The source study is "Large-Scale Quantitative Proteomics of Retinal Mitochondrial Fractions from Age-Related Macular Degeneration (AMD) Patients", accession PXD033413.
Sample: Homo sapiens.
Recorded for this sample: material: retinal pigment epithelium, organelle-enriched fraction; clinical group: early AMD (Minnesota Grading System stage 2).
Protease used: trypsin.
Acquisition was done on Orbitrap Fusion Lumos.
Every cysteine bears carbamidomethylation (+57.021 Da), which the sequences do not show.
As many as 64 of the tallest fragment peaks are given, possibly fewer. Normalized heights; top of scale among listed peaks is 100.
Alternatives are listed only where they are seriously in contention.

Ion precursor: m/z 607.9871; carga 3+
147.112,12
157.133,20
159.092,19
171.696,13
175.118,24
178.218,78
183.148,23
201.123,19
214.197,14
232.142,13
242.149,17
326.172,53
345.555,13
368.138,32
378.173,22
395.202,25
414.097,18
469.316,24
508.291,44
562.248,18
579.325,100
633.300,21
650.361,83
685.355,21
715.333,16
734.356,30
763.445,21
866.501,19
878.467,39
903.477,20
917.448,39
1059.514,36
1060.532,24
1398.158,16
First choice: NNKFETPLDLAALYGR - confident
Modifications: none
Elemental formula: C82H128N22O25
Calculated mass: 1820.9421 Da
Error: -1.4 ppm
Explained intensity: 52%
Bonds covered: 10 of 15
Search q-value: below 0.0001
Peak identities: 175.118 y1+, 232.142 y2+, 326.172 int PLD, 378.173 y3-NH3+, 395.202 y3+, 508.291 y4+, 579.325 y5+, 633.300 b5+, 650.361 y6+, 734.356 b6+, 763.445 y7+, 878.467 y8+, 1059.514 b9+